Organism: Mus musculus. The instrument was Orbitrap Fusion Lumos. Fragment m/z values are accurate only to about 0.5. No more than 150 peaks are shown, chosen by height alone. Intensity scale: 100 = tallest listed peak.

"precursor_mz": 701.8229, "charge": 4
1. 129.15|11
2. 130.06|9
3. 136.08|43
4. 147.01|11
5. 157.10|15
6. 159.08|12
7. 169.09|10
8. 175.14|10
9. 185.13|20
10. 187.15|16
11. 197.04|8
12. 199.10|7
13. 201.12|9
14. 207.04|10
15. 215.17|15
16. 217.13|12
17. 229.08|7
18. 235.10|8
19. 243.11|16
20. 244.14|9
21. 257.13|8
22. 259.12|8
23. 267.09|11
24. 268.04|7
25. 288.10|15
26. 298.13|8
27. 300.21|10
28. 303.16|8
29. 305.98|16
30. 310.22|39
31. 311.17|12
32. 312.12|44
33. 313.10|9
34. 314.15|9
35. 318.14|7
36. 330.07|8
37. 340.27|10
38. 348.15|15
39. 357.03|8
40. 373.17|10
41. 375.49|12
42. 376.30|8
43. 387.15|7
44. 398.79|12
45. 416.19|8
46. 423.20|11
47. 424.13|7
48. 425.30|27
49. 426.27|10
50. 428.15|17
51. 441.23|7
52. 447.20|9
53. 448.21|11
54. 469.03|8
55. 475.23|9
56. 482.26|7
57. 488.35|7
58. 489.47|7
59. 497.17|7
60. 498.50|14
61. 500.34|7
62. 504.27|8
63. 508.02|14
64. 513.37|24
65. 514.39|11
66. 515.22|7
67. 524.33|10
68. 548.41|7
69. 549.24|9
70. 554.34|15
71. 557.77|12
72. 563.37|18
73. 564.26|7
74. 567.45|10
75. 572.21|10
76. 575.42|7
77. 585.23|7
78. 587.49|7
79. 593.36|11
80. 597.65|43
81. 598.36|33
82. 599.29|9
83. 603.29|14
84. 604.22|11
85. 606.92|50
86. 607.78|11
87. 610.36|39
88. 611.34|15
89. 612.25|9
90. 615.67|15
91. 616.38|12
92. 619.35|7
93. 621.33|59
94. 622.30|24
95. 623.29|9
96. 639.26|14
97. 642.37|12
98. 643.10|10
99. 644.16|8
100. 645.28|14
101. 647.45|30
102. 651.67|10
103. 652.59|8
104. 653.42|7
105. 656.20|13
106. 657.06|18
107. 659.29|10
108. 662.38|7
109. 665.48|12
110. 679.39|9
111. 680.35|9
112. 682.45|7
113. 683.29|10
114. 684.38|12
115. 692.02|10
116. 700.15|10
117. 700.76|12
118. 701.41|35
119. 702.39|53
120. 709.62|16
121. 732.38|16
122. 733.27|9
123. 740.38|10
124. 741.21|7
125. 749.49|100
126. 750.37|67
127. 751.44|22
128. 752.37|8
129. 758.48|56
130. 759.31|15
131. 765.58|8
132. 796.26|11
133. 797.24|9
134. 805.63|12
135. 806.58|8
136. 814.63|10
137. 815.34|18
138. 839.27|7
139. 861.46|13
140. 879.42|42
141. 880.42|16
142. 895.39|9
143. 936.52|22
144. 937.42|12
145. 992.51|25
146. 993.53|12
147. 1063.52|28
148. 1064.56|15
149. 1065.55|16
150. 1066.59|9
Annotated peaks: 310.22 -> y(2), 425.30 -> y(3), 524.33 -> y(4), 621.33 -> y(5), 750.37 -> y(6), 879.42 -> y(7), 992.51 -> y(8), 1063.52 -> y(9), 267.09 -> b(2), 758.48 -> b(13)++, 129.15 -> y(1)-H2O, 603.29 -> y(5)-H2O, 732.38 -> y(6)-H2O, 416.19 -> b(3)-H2O, 796.26 -> b(6)-H2O, 749.49 -> b(13)-H2O++, 136.08 -> immonium Y, 426.27 -> y(3) isotope, 622.30 -> y(5) isotope, 733.27 -> y(6)-H2O isotope, 751.44 -> y(6) isotope, 880.42 -> y(7) isotope, 993.53 -> y(8) isotope
Plausible peptides:
#1 EHS[Phospho]NEHVTESVADLLALEEPVDYK	highly likely
Mods: phosphorylation on S3
Monoisotopic mass: 2803.2590 Da
Bond coverage: 10 of 23
Protein's organism: Mus musculus
Order not fixed by the main ion series: E1-H2, S3-D13, Y23-K24